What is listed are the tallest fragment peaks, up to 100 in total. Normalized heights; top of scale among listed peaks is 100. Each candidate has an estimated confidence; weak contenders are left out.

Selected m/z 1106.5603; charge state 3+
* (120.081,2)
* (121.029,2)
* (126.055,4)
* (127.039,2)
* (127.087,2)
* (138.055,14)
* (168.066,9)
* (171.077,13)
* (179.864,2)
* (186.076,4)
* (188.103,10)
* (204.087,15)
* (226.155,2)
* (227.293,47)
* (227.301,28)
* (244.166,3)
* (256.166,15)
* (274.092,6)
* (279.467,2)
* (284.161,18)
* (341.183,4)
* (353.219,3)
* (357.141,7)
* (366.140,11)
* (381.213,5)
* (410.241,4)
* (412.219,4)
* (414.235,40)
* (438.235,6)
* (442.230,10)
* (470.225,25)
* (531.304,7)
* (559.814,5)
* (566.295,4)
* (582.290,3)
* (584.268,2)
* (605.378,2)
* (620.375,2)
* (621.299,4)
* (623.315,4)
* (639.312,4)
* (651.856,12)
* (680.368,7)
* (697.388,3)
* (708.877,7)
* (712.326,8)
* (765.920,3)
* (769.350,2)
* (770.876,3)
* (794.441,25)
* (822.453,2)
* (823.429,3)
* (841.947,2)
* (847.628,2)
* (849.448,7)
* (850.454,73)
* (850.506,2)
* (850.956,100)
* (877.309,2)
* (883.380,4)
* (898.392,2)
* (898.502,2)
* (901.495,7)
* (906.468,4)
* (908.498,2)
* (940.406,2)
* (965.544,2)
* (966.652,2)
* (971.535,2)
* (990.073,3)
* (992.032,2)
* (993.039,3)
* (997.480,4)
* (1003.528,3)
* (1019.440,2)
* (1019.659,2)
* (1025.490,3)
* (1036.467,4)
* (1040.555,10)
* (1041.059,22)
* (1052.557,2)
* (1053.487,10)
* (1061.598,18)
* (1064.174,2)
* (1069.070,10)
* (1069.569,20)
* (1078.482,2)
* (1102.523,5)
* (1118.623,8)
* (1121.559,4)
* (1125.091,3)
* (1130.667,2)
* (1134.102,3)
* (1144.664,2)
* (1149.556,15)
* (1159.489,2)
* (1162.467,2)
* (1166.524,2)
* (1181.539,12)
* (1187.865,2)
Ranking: {"GEP[Oxidation]GIP[Oxidation]GDQGLQGPP[Oxidation]GIP[Oxidation]GIGGPSGPIGPP[Oxidation]GIP[Oxidation]GPK": 0.70}
Neutral mass: 3316.659 Da
Fragment assignments: 244.17 [y2+], 414.24 [y4+], 697.39 [y7+], 794.44 [y8+], 1061.60 [y11+], 531.30 [y11++], 1118.62 [y12+], 559.81 [y12++], 651.86 [y14++], 680.37 [y15++], 708.88 [y16++], 850.45 [y19++], 992.03 [y22++], 1040.56 [y23++], 1069.07 [y24++], 357.14 [b4+], 470.23 [b5+], 883.38 [b9+], 940.41 [b10+], 1053.49 [b11+], 1181.54 [b12+], 226.16 [y2-H2O+], 284.16 [y3-NH3+], 841.95 [y19-NH3++], 1036.47 [b11-NH3+], 442.23 [a5+], 1025.49 [a11+], 341.18 [internal-GIP[Oxidation]G], 381.21 [internal-PP[Oxidation]GI], 584.27 [internal-P[Oxidation]GDQGL], 850.96 [y19++ isotope], 1041.06 [y23++ isotope], 1069.57 [y24++ isotope]

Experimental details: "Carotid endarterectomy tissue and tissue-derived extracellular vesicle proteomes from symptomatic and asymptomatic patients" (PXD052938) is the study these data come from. The specimen is from Homo sapiens. Digest: trypsin. The fragmentation method was HCD, and the measurements were made on Orbitrap Exploris 480.